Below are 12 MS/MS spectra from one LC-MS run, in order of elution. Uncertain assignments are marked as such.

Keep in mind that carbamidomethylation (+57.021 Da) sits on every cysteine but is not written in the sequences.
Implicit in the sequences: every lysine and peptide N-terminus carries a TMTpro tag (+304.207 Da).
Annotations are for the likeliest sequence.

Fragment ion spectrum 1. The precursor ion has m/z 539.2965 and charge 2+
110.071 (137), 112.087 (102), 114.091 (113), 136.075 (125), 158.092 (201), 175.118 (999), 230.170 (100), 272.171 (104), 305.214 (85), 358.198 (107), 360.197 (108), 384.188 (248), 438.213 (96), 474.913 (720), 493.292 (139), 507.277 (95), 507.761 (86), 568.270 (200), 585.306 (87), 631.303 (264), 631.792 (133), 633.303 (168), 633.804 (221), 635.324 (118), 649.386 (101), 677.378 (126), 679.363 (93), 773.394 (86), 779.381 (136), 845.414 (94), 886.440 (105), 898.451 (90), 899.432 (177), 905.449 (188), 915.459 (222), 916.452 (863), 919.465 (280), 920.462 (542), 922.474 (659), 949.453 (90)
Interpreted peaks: 175.118 y(1) +R; 585.306 y(5); 493.292 b(2) +TS; 677.378 b(4) +PS; 158.092 y(1)-NH3; 384.188 y(3)-NH3; 568.270 y(5)-NH3; 649.386 a(4); 112.087 immonium R-NH3; 305.214 cleaved tag
Peptide matches: {"TSPSPER": "55%"}

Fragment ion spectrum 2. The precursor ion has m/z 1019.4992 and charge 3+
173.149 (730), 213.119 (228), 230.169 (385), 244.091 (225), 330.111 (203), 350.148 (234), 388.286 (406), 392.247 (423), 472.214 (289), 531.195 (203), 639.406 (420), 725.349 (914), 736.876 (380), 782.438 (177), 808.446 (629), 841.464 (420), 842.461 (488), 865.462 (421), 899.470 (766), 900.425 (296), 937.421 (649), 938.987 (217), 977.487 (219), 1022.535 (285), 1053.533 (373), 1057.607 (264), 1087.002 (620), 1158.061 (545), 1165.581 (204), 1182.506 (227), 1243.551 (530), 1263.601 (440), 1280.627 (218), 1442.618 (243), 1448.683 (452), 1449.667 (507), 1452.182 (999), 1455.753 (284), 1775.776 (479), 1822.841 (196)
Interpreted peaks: 639.406 y(3) +STK; 841.464 y(5) +SD; 1053.533 y(7) +PD; 865.462 y(10)^2 +DKE; 938.987 y(11)^2 +F; 392.247 b(1) +S; 725.349 b(4) +MSD; 937.421 b(6) +PD; 1442.618 b(10); 1158.061 y(15)-NH3^2
Peptide matches: {"SMSDPDQDFDKEPDSDSTK": "95%"}

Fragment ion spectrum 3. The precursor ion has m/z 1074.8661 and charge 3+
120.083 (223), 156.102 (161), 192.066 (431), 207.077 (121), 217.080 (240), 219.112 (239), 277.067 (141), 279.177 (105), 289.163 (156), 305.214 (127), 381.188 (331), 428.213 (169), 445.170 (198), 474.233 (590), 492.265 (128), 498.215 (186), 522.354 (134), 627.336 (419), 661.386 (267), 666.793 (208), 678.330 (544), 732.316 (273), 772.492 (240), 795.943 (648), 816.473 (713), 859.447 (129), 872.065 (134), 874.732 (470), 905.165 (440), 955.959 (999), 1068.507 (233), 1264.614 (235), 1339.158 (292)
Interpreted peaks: no assignments
Peptide matches: no reliable match

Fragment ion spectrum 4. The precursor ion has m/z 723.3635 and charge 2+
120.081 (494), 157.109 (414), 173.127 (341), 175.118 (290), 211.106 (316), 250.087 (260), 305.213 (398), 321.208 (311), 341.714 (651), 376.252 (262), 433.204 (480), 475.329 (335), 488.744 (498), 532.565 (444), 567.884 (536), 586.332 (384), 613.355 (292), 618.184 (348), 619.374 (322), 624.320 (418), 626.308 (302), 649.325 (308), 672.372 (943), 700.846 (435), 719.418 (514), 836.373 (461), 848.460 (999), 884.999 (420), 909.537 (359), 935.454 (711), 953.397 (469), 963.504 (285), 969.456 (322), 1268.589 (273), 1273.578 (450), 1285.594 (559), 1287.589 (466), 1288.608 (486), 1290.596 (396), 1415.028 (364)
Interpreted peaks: no assignments
Peptide matches: unknown

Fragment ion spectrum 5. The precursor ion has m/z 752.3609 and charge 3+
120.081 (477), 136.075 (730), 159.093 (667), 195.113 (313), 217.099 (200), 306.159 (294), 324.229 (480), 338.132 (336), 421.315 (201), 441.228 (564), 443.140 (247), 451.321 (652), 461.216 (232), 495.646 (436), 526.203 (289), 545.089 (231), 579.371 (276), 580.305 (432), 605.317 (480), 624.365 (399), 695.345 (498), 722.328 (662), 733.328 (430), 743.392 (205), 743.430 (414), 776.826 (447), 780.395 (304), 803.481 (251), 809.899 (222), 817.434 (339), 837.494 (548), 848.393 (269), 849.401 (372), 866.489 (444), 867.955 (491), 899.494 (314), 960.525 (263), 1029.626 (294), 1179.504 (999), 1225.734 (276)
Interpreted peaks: 451.321 y(1) +K; 743.430 y(3) +YE; 605.317 b(3) +QGD; 849.401 b(5) +DE; 1179.504 b(8) +QSD; 695.345 y(8)-NH3^2; 120.081 immonium F; 136.075 immonium Y; 159.093 immonium W
Peptide matches: {"QGDDEQSDWFYEK": "60%"}

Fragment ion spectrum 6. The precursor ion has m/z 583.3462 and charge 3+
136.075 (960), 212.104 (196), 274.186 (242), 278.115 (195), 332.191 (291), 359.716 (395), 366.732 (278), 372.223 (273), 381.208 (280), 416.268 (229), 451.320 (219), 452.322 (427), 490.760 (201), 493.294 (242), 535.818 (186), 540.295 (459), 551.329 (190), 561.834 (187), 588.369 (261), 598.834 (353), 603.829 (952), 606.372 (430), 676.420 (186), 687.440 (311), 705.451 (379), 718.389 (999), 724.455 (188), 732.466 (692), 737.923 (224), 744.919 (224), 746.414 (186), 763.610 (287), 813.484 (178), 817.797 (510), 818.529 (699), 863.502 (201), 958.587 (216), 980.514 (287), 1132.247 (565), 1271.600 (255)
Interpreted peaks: 451.320 y(1) +K; 606.372 b(3) +ITS; 705.451 b(4) +V; 818.529 b(5) +L; 588.369 b(3)-H2O; 687.440 b(4)-H2O; 136.075 immonium Y
Peptide matches: {"ITSVLYNAMK": "65%"}

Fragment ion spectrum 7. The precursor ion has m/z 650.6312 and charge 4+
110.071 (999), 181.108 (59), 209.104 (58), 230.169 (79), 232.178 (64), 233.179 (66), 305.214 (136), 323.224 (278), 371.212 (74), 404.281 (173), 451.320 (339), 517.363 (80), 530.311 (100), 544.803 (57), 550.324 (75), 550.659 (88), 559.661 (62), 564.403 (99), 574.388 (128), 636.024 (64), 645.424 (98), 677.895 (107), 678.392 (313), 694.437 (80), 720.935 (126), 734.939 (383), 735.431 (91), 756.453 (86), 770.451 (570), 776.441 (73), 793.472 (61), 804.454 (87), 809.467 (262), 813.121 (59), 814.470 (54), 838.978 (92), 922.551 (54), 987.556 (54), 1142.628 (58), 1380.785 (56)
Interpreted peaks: no assignments
Peptide matches: unassigned

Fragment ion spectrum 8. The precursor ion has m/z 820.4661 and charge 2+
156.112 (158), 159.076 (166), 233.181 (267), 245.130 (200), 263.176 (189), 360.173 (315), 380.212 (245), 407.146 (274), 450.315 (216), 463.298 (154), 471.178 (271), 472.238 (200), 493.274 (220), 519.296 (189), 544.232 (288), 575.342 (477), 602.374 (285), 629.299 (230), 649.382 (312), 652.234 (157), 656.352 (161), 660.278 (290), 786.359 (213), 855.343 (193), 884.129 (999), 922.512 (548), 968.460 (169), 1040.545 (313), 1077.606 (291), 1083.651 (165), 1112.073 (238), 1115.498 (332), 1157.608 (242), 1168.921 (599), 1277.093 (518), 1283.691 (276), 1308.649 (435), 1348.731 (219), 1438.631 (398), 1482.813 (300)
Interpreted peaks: 922.512 y(7); 1077.606 b(6); 463.298 a(1)
Peptide matches: {"WNLPVYFQIR": "50%"}

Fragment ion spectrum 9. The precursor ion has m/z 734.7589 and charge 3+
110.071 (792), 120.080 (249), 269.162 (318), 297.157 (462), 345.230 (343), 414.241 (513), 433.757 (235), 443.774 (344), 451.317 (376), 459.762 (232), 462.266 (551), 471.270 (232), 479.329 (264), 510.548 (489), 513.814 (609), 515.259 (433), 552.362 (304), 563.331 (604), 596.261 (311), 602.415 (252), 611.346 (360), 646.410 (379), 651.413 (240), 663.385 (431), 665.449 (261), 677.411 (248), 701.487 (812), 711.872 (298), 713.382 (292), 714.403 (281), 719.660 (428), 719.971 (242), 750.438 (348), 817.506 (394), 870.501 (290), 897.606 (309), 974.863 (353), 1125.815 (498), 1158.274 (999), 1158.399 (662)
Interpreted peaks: 269.162 y(2) +HI; 663.385 y(6); 646.410 b(3) +EVL; 471.270 b(6)^2 +HTG; 563.331 b(8)^2 +LA; 433.757 b(5)-H2O^2; 462.266 b(6)-H2O^2; 110.071 immonium H
Peptide matches: {"EVLHTGLAMLGLPPLSHI": "45%"}

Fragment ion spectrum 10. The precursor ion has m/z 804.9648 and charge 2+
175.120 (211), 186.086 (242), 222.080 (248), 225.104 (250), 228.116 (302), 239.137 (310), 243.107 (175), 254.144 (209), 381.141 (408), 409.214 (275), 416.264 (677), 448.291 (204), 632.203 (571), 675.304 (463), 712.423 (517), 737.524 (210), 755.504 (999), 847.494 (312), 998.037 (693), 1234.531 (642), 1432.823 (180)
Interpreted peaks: no assignments
Peptide matches: no peptide assigned

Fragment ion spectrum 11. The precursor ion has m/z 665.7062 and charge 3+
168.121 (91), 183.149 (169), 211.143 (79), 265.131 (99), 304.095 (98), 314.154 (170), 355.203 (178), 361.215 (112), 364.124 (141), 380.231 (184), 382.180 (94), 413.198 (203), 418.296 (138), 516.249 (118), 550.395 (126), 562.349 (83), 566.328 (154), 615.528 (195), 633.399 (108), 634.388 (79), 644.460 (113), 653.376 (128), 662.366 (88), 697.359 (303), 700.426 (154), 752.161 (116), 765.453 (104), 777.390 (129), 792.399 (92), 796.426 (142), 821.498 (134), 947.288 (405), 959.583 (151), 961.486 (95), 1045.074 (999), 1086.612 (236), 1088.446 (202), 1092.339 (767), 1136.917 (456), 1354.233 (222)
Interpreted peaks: 361.215 y(3) +VSR; 662.366 y(6) +GMI; 777.390 y(7) +D; 1086.612 y(10) +PLV; 566.328 b(2) +FN; 697.359 b(3) +M; 796.426 b(4) +V
Peptide matches: {"FNMVIPLVDGMIVSR": "85%"}

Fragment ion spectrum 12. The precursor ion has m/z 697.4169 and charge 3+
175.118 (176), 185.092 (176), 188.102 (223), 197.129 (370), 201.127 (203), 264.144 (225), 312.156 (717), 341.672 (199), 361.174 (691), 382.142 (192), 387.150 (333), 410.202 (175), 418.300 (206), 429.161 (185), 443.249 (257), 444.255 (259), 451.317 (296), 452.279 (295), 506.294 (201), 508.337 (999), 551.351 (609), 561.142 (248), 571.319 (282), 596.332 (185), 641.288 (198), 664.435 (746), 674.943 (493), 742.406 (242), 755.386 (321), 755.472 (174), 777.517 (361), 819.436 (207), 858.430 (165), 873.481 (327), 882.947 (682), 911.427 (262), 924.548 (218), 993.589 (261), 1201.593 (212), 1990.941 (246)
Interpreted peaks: 451.317 y(1) +K; 508.337 y(2) +G; 452.279 b(1) +F; 551.351 b(2) +V; 664.435 b(3) +L; 777.517 b(4) +I; 993.589 b(6) +TD; 443.249 int. LITD
Peptide matches: {"FVLITDILDTFGK": "90%"}

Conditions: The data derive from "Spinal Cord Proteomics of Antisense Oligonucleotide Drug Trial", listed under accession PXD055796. In terms of species, the sample is from Homo sapiens. The enzyme used for digestion was trypsin. These are HCD spectra acquired on Orbitrap Astral.